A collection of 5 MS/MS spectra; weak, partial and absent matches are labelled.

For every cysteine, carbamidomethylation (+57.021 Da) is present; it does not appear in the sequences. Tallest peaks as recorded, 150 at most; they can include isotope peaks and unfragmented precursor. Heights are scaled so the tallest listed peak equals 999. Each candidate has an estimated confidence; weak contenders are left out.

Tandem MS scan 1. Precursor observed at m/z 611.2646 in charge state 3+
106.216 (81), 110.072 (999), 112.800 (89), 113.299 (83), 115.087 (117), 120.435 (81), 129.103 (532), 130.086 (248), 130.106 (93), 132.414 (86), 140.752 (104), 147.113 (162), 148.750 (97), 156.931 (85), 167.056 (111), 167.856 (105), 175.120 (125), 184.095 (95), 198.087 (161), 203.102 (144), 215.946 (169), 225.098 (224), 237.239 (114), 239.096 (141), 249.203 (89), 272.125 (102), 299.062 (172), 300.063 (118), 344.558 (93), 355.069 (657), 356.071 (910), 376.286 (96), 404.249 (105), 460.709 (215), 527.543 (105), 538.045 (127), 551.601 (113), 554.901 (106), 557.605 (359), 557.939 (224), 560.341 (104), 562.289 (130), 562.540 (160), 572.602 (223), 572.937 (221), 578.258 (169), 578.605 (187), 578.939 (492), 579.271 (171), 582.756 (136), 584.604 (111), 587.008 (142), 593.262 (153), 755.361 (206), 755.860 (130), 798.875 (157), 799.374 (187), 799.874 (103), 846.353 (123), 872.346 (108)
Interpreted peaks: none
Proposed sequence: no peptide assigned

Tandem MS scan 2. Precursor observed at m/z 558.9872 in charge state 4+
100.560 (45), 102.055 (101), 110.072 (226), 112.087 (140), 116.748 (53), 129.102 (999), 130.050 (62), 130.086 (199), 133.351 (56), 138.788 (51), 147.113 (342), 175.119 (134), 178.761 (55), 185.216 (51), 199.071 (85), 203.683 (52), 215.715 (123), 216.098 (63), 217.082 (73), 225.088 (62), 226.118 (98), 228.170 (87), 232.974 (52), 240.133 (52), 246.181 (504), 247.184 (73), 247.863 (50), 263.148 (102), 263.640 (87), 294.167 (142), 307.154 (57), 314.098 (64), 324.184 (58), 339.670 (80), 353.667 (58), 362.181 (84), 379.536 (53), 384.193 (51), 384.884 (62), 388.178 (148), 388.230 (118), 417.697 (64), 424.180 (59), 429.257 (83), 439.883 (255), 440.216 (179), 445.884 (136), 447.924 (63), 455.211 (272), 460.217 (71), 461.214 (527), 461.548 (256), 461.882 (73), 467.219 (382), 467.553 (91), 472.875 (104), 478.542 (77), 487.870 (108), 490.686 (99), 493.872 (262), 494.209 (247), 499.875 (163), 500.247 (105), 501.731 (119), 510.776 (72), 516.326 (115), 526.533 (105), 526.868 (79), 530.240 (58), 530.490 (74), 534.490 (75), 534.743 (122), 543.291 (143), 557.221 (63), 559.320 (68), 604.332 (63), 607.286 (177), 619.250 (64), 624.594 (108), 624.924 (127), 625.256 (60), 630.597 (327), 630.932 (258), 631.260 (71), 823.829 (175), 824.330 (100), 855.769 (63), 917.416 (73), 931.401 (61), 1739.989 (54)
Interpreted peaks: none
Proposed sequence: none found

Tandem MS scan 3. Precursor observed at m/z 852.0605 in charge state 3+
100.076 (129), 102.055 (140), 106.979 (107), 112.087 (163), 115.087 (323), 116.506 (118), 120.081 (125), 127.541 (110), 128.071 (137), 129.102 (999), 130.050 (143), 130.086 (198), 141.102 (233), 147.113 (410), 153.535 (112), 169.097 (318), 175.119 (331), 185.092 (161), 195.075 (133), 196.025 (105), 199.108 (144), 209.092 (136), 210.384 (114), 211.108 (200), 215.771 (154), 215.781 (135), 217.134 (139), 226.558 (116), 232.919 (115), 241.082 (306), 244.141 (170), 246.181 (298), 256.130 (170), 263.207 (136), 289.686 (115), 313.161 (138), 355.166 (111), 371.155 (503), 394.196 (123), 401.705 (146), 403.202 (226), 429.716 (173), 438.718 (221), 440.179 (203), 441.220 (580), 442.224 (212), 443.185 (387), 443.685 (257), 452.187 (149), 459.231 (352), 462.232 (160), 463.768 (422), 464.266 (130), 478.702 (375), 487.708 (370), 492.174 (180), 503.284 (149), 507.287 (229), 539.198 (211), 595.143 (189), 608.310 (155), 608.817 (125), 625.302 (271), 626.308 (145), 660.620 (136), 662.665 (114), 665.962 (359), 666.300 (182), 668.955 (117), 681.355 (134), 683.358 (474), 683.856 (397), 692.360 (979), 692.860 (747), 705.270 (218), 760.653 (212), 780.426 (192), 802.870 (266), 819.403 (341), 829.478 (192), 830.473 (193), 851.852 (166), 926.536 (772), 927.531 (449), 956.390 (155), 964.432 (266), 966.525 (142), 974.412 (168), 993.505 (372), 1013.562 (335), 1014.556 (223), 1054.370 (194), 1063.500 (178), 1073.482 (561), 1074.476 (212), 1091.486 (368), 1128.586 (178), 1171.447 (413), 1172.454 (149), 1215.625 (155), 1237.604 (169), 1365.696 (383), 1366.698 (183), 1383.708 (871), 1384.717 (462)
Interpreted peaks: y_1 = 147.113, y_2 = 246.181, y_4 = 503.284, y_7 = 829.478, y_8 = 926.536, y_8 2+ = 463.768, y_9 = 1013.562, y_9 2+ = 507.287, y_10 = 1128.586, y_11 = 1215.625, y_11 2+ = 608.310, y_13 = 1383.708, y_13 2+ = 692.360, b_2 = 244.141, b_4 = 539.198, b_10 = 1171.447, y_1-H2O = 129.102, y_1-NH3 = 130.086, y_13-H2O = 1365.696, y_13-H2O 2+ = 683.358, y_20-H2O 2+ = 1063.500, b_3-H3PO4 = 313.161, b_4-H3PO4 = 441.220, b_6-H3PO4 = 705.270, b_8-H3PO4 2+ = 452.187, b_8-H2O 2+ = 492.174, b_9-H3PO4 = 974.412, b_9-H2O = 1054.370, b_9-H3PO4 2+ = 487.708, b_10-H3PO4 = 1073.482, precursor-H3PO4 3+ = 819.403, internal PA-CO = 141.102, internal PA = 169.097, internal SP = 185.092, internal PT = 199.108, internal PAS = 256.130, internal PASD = 371.155, internal PPTKQE = 681.355, Imm-E = 102.055, Imm-R-NH3 = 112.087, b_4-H3PO4 13C = 442.224, y_8 2+ 13C = 464.266, y_11 2+ 13C = 608.817, y_13-H2O 2+ 13C = 683.856, y_13 2+ 13C = 692.860, y_7 13C = 830.473, y_8 13C = 927.531, y_9 13C = 1014.556, b_10-H3PO4 13C = 1074.476, b_10 13C = 1172.454, y_13-H2O 13C = 1366.698, y_13 13C = 1384.717
Proposed sequence: RSS[Phospho]QPS[Phospho]PTAVPASDSPPTKQEVK (0.45) / RSS[Phospho]QPSPT[Phospho]AVPASDSPPTKQEVK (0.25) / RS[Phospho]SQPS[Phospho]PTAVPASDSPPTKQEVK (0.15) / RSSQPS[Phospho]PT[Phospho]AVPASDSPPTKQEVK (0.10)
These differ only in where the modification sits.

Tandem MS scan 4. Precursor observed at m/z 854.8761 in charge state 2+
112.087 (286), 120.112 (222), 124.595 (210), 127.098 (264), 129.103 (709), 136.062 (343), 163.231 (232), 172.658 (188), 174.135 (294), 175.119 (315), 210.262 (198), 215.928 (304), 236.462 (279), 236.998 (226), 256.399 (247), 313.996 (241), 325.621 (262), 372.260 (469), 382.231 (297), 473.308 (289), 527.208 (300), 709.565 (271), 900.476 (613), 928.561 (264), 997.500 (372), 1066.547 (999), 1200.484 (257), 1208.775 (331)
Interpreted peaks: none
Proposed sequence: no reliable match

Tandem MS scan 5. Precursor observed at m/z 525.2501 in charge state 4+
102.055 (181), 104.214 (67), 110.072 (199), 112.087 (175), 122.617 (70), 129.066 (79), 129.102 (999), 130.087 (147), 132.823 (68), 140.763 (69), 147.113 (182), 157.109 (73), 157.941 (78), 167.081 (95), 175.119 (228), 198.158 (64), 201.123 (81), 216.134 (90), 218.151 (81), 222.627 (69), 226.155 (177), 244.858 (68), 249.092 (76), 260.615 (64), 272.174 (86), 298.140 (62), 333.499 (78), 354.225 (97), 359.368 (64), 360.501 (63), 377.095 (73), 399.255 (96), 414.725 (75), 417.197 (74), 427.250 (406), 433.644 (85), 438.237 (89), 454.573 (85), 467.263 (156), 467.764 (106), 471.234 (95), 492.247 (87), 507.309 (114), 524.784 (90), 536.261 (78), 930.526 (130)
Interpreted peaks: none
Proposed sequence: no confident match

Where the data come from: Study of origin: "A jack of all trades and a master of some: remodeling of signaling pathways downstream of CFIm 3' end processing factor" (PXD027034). Species sampled: Homo sapiens. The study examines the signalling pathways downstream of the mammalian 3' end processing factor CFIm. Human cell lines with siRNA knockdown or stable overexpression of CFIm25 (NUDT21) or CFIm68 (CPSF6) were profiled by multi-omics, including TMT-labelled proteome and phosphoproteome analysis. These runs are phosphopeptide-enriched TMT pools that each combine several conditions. The data come from Q Exactive HF.